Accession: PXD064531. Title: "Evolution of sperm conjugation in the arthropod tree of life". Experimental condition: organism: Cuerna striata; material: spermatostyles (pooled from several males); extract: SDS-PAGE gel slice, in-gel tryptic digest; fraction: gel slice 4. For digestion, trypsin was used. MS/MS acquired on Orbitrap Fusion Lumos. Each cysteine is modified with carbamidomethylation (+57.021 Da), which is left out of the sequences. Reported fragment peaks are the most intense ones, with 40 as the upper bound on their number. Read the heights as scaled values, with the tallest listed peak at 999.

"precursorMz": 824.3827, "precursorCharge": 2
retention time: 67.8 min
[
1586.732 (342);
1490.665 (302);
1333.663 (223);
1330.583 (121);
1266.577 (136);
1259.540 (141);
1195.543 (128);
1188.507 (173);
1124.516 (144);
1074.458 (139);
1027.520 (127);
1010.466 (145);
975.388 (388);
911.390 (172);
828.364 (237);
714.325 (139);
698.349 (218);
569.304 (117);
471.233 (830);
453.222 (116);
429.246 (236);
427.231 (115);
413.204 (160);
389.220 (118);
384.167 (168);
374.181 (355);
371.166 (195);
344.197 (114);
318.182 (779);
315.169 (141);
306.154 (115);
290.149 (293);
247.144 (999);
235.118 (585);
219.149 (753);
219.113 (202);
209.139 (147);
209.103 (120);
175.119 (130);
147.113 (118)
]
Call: VFAAANVM[Oxidation]NENPHAF, near certain, 99%
Mods: oxidation on M8 | Elemental formula: C73H106N20O22S | Mass error: -0.2 ppm | Bonds covered: 10 of 14 | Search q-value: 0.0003 | Termini: one end was not made by the enzyme
Fragment matches:
  374.181 y3
  471.233 y4
  714.325 y6
  828.364 y7
  975.388 y8
  1074.458 y9
  1188.507 y10
  1259.540 y11
  1330.583 y12
  247.144 b2
  318.182 b3
  389.220 b4
  219.113 y2-H2O
  453.222 y4-H2O
  1010.466 y9-CH4SO
  1124.516 y10-CH4SO
  1195.543 y11-CH4SO
  1266.577 y12-CH4SO
  219.149 a2
  209.103 int(HA)
  235.118 int(PH)
  290.149 int(FAA)
  306.154 int(PHA)